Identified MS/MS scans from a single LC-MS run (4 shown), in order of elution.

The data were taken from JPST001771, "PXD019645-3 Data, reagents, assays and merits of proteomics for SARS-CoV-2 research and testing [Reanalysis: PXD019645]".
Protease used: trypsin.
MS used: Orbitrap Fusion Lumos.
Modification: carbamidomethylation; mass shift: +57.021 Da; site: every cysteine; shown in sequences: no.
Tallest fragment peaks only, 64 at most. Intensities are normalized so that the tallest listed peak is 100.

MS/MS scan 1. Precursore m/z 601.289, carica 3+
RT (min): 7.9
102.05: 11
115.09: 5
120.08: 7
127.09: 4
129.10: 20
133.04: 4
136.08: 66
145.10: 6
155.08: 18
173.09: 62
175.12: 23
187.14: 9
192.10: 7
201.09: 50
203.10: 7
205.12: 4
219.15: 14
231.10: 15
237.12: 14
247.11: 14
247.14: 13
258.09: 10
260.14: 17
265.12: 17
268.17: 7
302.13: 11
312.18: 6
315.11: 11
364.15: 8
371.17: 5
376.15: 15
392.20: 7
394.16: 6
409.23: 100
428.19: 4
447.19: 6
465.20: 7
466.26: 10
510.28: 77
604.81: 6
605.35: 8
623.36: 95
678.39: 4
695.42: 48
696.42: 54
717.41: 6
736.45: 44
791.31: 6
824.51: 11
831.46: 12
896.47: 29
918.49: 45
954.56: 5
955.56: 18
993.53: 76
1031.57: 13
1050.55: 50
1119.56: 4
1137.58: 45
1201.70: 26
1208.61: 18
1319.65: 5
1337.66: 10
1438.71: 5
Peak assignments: y1 at 175.12; y2 at 312.18; y3 at 409.23; y3++ at 205.12; y4 at 510.28; y5 at 623.36; y6 at 736.45; y7 at 896.47; y8 at 993.53; y9 at 1050.55; y10 at 1137.58; y11 at 1208.61; y11++ at 604.81; y12 at 1337.66; y13 at 1438.71; b2 at 201.09; b3 at 364.15; b4 at 465.20; y3-NH3 at 392.20; y5-H2O at 605.35; y12-H2O at 1319.65; b4-H2O at 447.19; b8-H2O at 791.31; a2 at 173.09; internal-GP-CO at 127.09; internal-GP at 155.08; internal-TE-CO at 203.10; internal-TE at 231.10; internal-YT-CO at 237.12; internal-YT-H2O at 247.11; internal-PC at 258.09; internal-YT at 265.12; internal-TEA at 302.13; internal-GPC at 315.11; internal-PCI at 371.17; internal-EYT-H2O at 376.15; internal-EYT at 394.16; internal-GPCI at 428.19; imm E at 102.05; imm C(cam) at 133.04; imm Y at 136.08
Assignment: AEYTEASGPCILTPHR (secure)
Formula: C77H120N22O26S; Matched intensity: 73%; Measured neutral mass: 1800.845 Da

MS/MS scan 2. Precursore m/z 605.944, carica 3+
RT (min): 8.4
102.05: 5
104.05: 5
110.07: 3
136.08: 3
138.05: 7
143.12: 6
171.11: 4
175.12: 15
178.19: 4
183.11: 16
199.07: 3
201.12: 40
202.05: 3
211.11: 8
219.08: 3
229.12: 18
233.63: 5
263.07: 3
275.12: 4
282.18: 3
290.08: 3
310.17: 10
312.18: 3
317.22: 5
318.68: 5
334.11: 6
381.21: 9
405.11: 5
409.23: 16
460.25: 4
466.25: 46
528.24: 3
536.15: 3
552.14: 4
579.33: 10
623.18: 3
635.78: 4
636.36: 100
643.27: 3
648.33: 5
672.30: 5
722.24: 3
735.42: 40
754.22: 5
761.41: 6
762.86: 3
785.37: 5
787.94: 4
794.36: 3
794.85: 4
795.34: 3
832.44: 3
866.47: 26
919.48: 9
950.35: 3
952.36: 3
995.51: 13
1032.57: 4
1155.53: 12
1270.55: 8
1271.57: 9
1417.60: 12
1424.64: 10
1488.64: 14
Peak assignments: y1 at 175.12; y2 at 312.18; y3 at 409.23; y4 at 466.25; y4++ at 233.63; y5 at 579.33; y6 at 636.36; y6++ at 318.68; y7 at 735.42; y8 at 866.47; y9 at 995.51; y10 at 1155.53; y11 at 1270.55; y11++ at 635.78; y12 at 1417.60; y13 at 1488.64; y14++ at 794.36; b2 at 229.12; b8 at 950.35; y13-CH4SO at 1424.64; b2-H2O at 211.11; b3-H2O at 310.17; b4-H2O at 381.21; b5-H2O at 528.24; b6-H2O at 643.27; a1 at 102.05; a2 at 201.12; internal-VA-CO at 143.12; internal-VA at 171.11; internal-AM[+15.9949] at 219.08; internal-M[+15.9949]D at 263.07; internal-CE at 290.08; internal-AM[+15.9949]D at 334.11; internal-DCE at 405.11; internal-DCEM at 536.15; internal-M[+15.9949]DCE at 552.14; imm M at 104.05; imm H at 110.07
Assignment: EVVAM[+15.9949]DCEMVGLGPHR (secure)
Formula: C74H122N22O25S3; Matched intensity: 80%; Measured neutral mass: 1814.810 Da

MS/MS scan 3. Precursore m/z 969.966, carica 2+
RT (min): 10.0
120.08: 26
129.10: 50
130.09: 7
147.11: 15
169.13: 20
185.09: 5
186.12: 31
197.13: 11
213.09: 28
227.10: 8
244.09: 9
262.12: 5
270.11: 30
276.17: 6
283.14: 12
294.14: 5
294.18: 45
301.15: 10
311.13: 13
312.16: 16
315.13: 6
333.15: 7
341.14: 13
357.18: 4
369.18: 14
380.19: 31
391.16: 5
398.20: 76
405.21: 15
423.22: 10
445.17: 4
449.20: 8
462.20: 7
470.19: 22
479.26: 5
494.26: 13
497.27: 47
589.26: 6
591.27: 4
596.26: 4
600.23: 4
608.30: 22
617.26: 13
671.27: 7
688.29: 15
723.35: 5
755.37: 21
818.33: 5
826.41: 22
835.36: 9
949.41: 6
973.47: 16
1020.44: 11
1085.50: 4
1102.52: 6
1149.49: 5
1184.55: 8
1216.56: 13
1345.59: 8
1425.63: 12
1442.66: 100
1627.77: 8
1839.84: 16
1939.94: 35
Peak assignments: y1 at 147.11; y2 at 294.18; y3 at 423.22; y4 at 494.26; y5 at 608.30; y6 at 755.37; y7 at 826.41; y8 at 973.47; y9 at 1102.52; y10 at 1216.56; y11 at 1345.59; y12 at 1442.66; y14 at 1627.77; y16 at 1839.84; b2 at 197.13; b3 at 312.16; b4 at 369.18; b5 at 497.27; b11 at 1184.55; y1-H2O at 129.10; y1-NH3 at 130.09; y2-H2O at 276.17; y3-H2O at 405.21; y5-NH3 at 591.27; y9-NH3 at 1085.50; y12-NH3 at 1425.63; b3-H2O at 294.14; b5-H2O at 479.26; a2 at 169.13; internal-PD-CO at 185.09; internal-GK at 186.12; internal-PD at 213.09; internal-PE at 227.10; internal-EN at 244.09; internal-FN at 262.12; internal-PDG at 270.11; internal-DGK at 301.15; internal-NAE at 315.13; internal-AFN at 333.15; internal-NEF at 391.16; internal-PDGK at 398.20; internal-NEFA at 462.20; internal-PENE at 470.19; internal-PENEF at 617.26; internal-PENEFA at 688.29; imm F at 120.08
Assignment: VPDGKPENEFAFNAEFK (secure)
Formula: C89H127N21O28; Matched intensity: 82%; Measured neutral mass: 1937.917 Da

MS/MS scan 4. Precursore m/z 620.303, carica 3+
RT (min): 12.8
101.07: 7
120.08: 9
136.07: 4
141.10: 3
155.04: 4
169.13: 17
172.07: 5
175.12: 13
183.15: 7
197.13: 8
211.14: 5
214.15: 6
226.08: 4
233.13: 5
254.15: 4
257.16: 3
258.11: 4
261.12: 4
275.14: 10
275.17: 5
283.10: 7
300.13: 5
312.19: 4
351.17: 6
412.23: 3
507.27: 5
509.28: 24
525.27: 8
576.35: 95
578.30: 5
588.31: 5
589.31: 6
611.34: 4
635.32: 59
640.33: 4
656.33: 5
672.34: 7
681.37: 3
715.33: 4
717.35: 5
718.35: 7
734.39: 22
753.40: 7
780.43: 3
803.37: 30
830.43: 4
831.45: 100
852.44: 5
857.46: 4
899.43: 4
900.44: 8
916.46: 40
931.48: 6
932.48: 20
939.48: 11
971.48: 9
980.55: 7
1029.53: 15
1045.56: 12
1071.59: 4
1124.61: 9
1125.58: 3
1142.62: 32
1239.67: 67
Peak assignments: y2 at 275.17; y3 at 412.23; y4 at 509.28; y5 at 640.33; y6 at 753.40; y7 at 900.44; y8 at 971.48; b2 at 172.07; b3 at 300.13; y2-H2O at 257.16; y10-CH4SO at 1125.58; y12-NH3++ at 715.33; b2-NH3 at 155.04; b3-NH3 at 283.10; imm Q at 101.07; imm F at 120.08
Assignment: GNQLQEFAAM[+15.9949]LMPHQK (probable)
Formula: C80H127N23O24S2; Matched intensity: 13%; Measured neutral mass: 1857.887 Da